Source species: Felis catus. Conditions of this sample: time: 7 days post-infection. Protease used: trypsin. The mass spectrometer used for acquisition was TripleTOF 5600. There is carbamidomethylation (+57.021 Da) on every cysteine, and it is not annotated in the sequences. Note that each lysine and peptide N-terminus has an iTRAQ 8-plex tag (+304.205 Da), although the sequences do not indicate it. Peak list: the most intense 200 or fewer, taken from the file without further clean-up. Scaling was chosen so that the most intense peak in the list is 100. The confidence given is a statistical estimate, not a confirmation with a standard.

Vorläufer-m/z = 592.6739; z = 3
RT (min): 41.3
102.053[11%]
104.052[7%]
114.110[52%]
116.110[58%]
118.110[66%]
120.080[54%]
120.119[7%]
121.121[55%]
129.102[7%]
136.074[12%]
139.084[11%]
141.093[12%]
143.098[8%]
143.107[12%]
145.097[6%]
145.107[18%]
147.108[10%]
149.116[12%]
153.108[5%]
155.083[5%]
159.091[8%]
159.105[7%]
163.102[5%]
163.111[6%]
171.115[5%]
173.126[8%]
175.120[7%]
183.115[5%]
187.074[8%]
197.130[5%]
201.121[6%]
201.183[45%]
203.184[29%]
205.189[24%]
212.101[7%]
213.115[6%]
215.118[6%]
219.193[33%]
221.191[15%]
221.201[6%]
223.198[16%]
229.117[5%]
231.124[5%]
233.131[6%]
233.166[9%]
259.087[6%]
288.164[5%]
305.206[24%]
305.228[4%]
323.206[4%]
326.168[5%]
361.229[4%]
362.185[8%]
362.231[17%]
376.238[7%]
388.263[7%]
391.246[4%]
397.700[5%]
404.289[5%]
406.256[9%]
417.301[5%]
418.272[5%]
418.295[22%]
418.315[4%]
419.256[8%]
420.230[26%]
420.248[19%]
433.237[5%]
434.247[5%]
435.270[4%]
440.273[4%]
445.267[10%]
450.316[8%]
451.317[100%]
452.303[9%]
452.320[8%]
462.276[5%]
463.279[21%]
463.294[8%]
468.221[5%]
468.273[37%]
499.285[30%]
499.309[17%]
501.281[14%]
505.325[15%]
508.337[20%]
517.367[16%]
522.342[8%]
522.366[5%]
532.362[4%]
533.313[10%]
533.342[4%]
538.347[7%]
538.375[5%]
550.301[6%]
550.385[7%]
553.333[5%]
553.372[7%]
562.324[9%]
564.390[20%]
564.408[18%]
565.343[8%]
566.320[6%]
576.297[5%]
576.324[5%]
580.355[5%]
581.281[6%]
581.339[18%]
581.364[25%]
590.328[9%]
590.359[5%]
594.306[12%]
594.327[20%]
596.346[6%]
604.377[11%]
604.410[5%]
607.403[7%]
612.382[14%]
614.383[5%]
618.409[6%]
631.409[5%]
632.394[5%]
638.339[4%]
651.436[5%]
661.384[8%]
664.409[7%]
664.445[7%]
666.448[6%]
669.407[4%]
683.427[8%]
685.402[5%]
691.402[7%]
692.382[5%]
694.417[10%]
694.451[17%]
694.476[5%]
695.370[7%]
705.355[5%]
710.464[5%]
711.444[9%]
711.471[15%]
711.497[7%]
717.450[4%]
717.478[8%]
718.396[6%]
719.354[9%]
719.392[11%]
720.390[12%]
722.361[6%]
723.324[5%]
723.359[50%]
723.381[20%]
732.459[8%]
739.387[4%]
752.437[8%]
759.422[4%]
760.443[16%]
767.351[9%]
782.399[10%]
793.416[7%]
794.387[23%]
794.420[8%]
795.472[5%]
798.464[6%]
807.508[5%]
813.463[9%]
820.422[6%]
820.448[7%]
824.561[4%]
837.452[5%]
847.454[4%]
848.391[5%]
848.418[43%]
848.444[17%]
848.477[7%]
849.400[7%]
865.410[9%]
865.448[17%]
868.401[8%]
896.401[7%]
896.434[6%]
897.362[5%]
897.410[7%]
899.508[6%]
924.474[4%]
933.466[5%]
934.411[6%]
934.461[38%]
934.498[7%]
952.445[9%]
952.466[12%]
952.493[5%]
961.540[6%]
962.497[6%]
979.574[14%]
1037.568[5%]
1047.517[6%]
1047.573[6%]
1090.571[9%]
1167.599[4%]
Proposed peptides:
1. GTMEAASLFLK (confidence 0.99)
Modifications: only the fixed ones
Formula: C66[13C]14H134N18[15N]2O22S
Calculated mass: 1775.0113 Da
Intensity explained: 28%
Backbone bonds with an ion: 10 of 10
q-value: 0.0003
Protein: RNA helicase (DNAI3, A0ABI7X9P3)
Organism: Felis catus
Residues the ladder does not order: none
Matched peaks:
mz,ion
104.052,immonium M
114.110,reporter ion
116.110,reporter ion
118.110,reporter ion
120.119,reporter ion
121.121,reporter ion
362.231,b1
445.267,b2-H2O
451.317,y1
452.320,y1 iso1
463.279,b2
564.408,y2
566.320,a3
594.327,b3
694.451,y3-NH3
695.370,a4
705.355,b4-H2O
711.471,y3
723.359,b4
794.387,b5
824.561,y4
865.448,b6
924.474,a7
934.461,b7-H2O
952.466,b7